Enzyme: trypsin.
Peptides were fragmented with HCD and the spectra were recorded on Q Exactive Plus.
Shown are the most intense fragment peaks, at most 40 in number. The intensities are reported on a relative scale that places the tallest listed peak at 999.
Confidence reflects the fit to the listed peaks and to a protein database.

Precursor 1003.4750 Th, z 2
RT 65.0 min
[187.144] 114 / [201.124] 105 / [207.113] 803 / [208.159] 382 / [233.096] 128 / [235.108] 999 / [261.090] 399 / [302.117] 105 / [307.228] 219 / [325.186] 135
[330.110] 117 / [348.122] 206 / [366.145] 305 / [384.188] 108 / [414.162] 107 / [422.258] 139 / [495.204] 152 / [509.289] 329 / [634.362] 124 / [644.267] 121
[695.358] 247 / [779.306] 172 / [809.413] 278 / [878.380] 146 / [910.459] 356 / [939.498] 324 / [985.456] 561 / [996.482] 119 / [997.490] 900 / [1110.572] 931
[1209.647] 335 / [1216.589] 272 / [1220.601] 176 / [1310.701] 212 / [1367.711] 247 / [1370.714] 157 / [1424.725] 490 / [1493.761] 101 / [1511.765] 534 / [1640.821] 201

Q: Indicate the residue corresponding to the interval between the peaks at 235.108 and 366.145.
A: They sit 131.037 apart, and that matches methionine (M) (residue mass 131.040).

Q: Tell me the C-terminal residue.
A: K = lysine.

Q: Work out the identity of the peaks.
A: 208.159 y2, 307.228 y3, 422.258 y4, 509.289 y5, 695.358 y6, 809.413 y7, 910.459 y8, 997.490 y9, 1110.572 y10, 1209.647 y11, 1310.701 y12, 1367.711 y13, 1424.725 y14, 1511.765 y15, 1640.821 y16, 235.108 b2, 366.145 b3, 1493.761 y15-H2O, 779.306 b8-H2O, 878.380 b9-H2O, 207.113 a2, 201.124 internal-TV, 233.096 internal-ME-CO, 261.090 internal-ME, 330.110 internal-MES-H2O, 348.122 internal-MES

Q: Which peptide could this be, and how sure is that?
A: SFMESGGTVLSTNWSDVGK(+4.03) 99%

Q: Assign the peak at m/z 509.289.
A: That peak, m/z 509.289, is y5: the last 5 residues (SDVGK), charge 1+.

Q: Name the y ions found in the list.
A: y2, y3, y4, y5, y6, y7, y8, y9, y10, y11, y12, y13, y14, y15 and y16.

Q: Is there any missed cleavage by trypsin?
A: No, none.